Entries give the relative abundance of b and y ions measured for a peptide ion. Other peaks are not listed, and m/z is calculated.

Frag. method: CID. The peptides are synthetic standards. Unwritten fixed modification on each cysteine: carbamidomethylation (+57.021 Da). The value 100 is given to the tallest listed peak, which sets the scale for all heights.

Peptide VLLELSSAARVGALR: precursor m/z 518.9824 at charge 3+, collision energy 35
BEGIN PEAKS
175.12   1 <y1>
180.12   1 <y3++>
213.16   9 <b2>
258.17   1 <y5++>
288.20   1 <y2>
326.24   2 <b3>
336.22   1 <y6++>
359.24   1 <y3>
371.74   3 <y7++>
407.26   2 <y8++>
416.26   2 <y4>
450.77   5 <y9++>
455.29   4 <b4>
494.29   9 <y10++>
515.33   1 <y5>
550.83   10 <y11++>
568.37   3 <b5>
570.34   2 <b11++>
598.85   1 <b12++>
615.35   23 <y12++>
634.37   1 <b13++>
655.40   1 <b6>
671.89   100 <y13++>
728.44   6 <y14++>
742.43   1 <b7>
742.47   1 <y7>
813.47   1 <b8>
813.51   1 <y8>
884.51   1 <b9>
900.54   1 <y9>
1040.61   1 <b10>
1139.68   1 <b11>
1267.74   1 <b13>
END PEAKS

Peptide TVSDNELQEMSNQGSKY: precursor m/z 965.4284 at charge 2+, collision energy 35
BEGIN PEAKS
288.16   1 <b3>
310.18   6 <y2>
397.21   6 <y3>
403.18   3 <b4>
454.23   24 <y4>
517.23   2 <b5>
522.23   1 <y9++>
582.29   12 <y5>
586.26   1 <y10++>
646.27   9 <b6>
696.33   40 <y6>
707.32   2 <y12++>
759.35   10 <b7>
764.34   4 <y13++>
783.36   100 <y7>
821.85   4 <y14++>
865.37   55 <y15++>
874.89   6 <b16++>
887.41   17 <b8>
914.40   58 <y8>
1016.45   21 <b9>
1043.45   90 <y9>
1147.49   25 <b10>
1171.50   71 <y10>
1234.53   10 <b11>
1284.59   50 <y11>
1348.57   9 <b12>
1413.63   13 <y12>
1476.63   18 <b13>
1527.67   10 <y13>
1533.65   6 <b14>
1620.68   12 <b15>
1642.70   5 <y14>
1729.73   12 <y15>
1748.78   1 <b16>
1828.80   1 <y16>
END PEAKS

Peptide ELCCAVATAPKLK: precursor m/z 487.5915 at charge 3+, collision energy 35
BEGIN PEAKS
147.11   1 <y1>
243.13   4 <b2>
243.18   4 <y4++>
260.20   1 <y2>
278.69   7 <y5++>
329.22   7 <y6++>
364.74   36 <y7++>
388.29   1 <y3>
403.16   2 <b3>
414.27   14 <y8++>
449.79   46 <y9++>
485.34   1 <y4>
529.80   92 <y10++>
556.38   2 <y5>
563.20   1 <b4>
601.29   4 <b11++>
609.82   100 <y11++>
634.23   1 <b5>
657.43   3 <y6>
657.83   3 <b12++>
666.36   2 <y12++>
728.47   2 <y7>
733.30   1 <b6>
804.34   1 <b7>
827.53   1 <y8>
898.57   1 <y9>
905.39   1 <b8>
1073.48   1 <b10>
END PEAKS

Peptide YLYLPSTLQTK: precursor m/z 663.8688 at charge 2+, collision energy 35
BEGIN PEAKS
248.16   1 <y2>
277.15   13 <b2>
339.20   1 <y6++>
376.22   1 <y3>
387.72   2 <y7++>
440.22   33 <b3>
444.26   1 <y8++>
489.30   1 <y4>
525.80   19 <y9++>
553.30   31 <b4>
582.34   1 <y10++>
590.35   1 <y5>
650.35   1 <b5>
677.38   2 <y6>
737.39   1 <b6>
774.44   100 <y7>
838.43   1 <b7>
887.52   18 <y8>
951.52   1 <b8>
1050.58   32 <y9>
1079.58   1 <b9>
1163.67   1 <y10>
1180.62   1 <b10>
END PEAKS

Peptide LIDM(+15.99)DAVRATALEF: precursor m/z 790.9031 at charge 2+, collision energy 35
BEGIN PEAKS
227.18   1 <b2>
295.13   6 <y2>
342.20   1 <b3>
404.22   1 <y7++>
408.21   6 <y3>
479.25   5 <y4>
489.24   1 <b4>
489.27   1 <y9++>
501.26   1 <b9++>
546.79   1 <y10++>
551.78   4 <b10++>
580.30   3 <y5>
587.30   27 <b11++>
604.26   2 <b5>
620.31   2 <y11++>
643.84   34 <b12++>
675.30   2 <b6>
677.82   3 <y12++>
708.36   100 <b13++>
734.36   1 <y13++>
774.37   9 <b7>
807.44   13 <y7>
906.50   3 <y8>
930.47   7 <b8>
977.54   2 <y9>
1001.51   11 <b9>
1092.57   1 <y10>
1102.56   31 <b10>
1173.59   36 <b11>
1239.60   1 <y11>
1286.68   41 <b12>
1354.63   3 <y12>
1415.72   1 <b13>
END PEAKS

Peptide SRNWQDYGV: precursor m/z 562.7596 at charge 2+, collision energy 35
BEGIN PEAKS
175.11   7 <y2>
244.14   4 <b2>
338.17   7 <y3>
358.18   6 <b3>
394.18   2 <b6++>
453.20   15 <y4>
475.71   17 <b7++>
504.22   69 <b8++>
519.24   8 <y8++>
544.26   100 <b4>
581.26   1 <y5>
672.32   23 <b5>
767.34   1 <y6>
787.35   12 <b6>
881.38   4 <y7>
950.41   38 <b7>
1007.43   9 <b8>
END PEAKS

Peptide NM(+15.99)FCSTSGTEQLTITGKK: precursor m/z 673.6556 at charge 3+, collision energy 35
BEGIN PEAKS
217.14   1 <y4++>
262.09   10 <b2>
275.21   1 <y2>
324.21   1 <y6++>
332.23   1 <y3>
409.15   4 <b3>
433.28   4 <y4>
509.30   3 <y9++>
546.36   3 <y5>
569.18   2 <b4>
588.34   9 <y11++>
631.85   6 <y12++>
647.41   4 <y6>
656.22   32 <b5>
682.38   5 <y13++>
725.89   22 <y14++>
757.26   1 <b6>
760.49   3 <y7>
805.91   34 <y15++>
844.30   1 <b7>
879.44   100 <y16++>
888.55   3 <y8>
936.93   1 <b17++>
952.96   1 <y17++>
1002.37   1 <b9>
1017.59   1 <y9>
1118.64   1 <y10>
1131.41   1 <b10>
1175.66   1 <y11>
1259.47   1 <b11>
1450.77   1 <y14>
1586.68   1 <b14>
END PEAKS

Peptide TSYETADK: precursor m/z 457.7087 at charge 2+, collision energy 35
BEGIN PEAKS
147.11   4 <y1>
189.09   28 <b2>
262.14   2 <y2>
333.18   5 <y3>
352.15   3 <b3>
363.67   10 <y6++>
434.22   9 <y4>
481.19   4 <b4>
563.27   20 <y5>
582.24   2 <b5>
653.28   1 <b6>
726.33   100 <y6>
768.30   5 <b7>
813.36   8 <y7>
END PEAKS

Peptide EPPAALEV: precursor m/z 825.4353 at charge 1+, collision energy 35
BEGIN PEAKS
247.13   1 <y2>
324.16   1 <b3>
360.21   5 <y3>
395.19   1 <b4>
431.25   7 <y4>
466.23   15 <b5>
502.29   1 <y5>
579.31   72 <b6>
599.34   61 <y6>
696.39   3 <y7>
708.36   100 <b7>
END PEAKS

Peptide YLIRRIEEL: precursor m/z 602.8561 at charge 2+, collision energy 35
BEGIN PEAKS
261.14   1 <y2>
277.15   3 <b2>
330.19   1 <y5++>
351.72   4 <b5++>
390.19   1 <y3>
390.24   1 <b3>
408.24   2 <y6++>
408.27   2 <b6++>
464.78   4 <y7++>
472.79   18 <b7++>
503.27   1 <y4>
521.32   1 <y8++>
537.31   18 <b8++>
546.34   100 <b4>
659.37   2 <y5>
702.44   1 <b5>
815.47   1 <y6>
815.53   1 <b6>
928.56   2 <y7>
944.57   1 <b7>
1041.64   1 <y8>
1073.61   1 <b8>
END PEAKS

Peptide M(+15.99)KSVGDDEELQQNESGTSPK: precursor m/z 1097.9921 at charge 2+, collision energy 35
BEGIN PEAKS
331.20   4 <y3>
363.17   5 <b3>
432.25   3 <y4>
462.24   10 <b4>
489.27   11 <y5>
519.26   2 <b5>
538.25   4 <y10++>
576.30   35 <y6>
594.80   1 <y11++>
624.77   1 <b11++>
634.29   29 <b6>
659.32   4 <y12++>
705.34   23 <y7>
749.31   50 <b7>
781.35   1 <y14++>
810.35   4 <b14++>
819.38   38 <y8>
853.86   7 <b15++>
867.38   4 <y16++>
878.36   17 <b8>
882.37   2 <b16++>
916.91   22 <y17++>
932.90   4 <b17++>
947.44   100 <y9>
960.43   22 <y18++>
1007.40   51 <b9>
1024.47   39 <y19++>
1024.94   39 <b19++>
1075.50   59 <y10>
1120.48   23 <b10>
1188.59   89 <y11>
1248.54   25 <b11>
1317.63   35 <y12>
1376.60   17 <b12>
1446.67   72 <y13>
1490.64   9 <b13>
1561.70   73 <y14>
1619.69   16 <b14>
1676.72   11 <y15>
1706.72   4 <b15>
1733.75   42 <y16>
1763.74   2 <b16>
1832.81   16 <y17>
1864.79   50 <b17>
1919.85   32 <y18>
1951.82   10 <b18>
END PEAKS

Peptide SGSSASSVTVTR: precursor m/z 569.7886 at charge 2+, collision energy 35
BEGIN PEAKS
175.12   6 <y1>
232.09   5 <b3>
276.17   22 <y2>
319.12   4 <b4>
375.21   19 <y7++>
375.24   19 <y3>
390.16   24 <b5>
454.25   3 <y9++>
476.28   63 <y4>
477.19   19 <b6>
497.76   11 <y10++>
526.27   3 <y11++>
564.23   1 <b7>
575.35   17 <y5>
662.38   44 <y6>
663.29   20 <b8>
749.42   100 <y7>
764.34   6 <b9>
820.45   26 <y8>
863.41   5 <b10>
907.48   14 <y9>
964.46   3 <b11>
994.52   2 <y10>
END PEAKS